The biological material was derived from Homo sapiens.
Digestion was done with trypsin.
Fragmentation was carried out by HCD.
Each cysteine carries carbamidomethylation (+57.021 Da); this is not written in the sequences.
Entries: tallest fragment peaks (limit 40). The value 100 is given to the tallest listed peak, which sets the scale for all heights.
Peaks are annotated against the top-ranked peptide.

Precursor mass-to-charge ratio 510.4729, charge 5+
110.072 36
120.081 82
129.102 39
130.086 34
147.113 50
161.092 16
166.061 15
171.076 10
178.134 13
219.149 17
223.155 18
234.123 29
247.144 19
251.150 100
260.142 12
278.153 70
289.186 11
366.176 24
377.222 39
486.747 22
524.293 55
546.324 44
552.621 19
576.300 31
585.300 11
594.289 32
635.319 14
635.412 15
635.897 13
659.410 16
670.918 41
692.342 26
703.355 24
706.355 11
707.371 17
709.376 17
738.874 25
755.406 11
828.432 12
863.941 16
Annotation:
m/z 147.113: y1 +K
m/z 278.153: y2 +M
m/z 377.222: y3 +V
m/z 524.293: y4 +F
m/z 709.376: y6 +GQ
m/z 251.150: b2 +LH
m/z 366.176: b3 +D
m/z 594.289: b5 +VE
m/z 707.371: b6 +L
m/z 486.747: b8++ +HQ
m/z 828.432: b14++
m/z 552.621: b14+++
m/z 863.941: b15++ +A
m/z 576.300: b15+++
m/z 129.102: y1-H2O
m/z 130.086: y1-NH3
m/z 260.142: y2-H2O
m/z 635.319: y5-NH3
m/z 692.342: y6-NH3
m/z 223.155: a2
m/z 219.149: internal FV-CO
m/z 247.144: internal FV
m/z 110.072: imm(H)
m/z 120.081: imm(F)
Plausible peptides:
- LHDVELHQVAERVEALGQFVMK (99%)
PTMs: none
Theoretical neutral mass: 2547.3268 Da
Precursor error: +0.5 ppm
Matched intensity: 73%
Bonds covered: 12 of 21
Organism: Homo sapiens
Observed mass: 2547.328 Da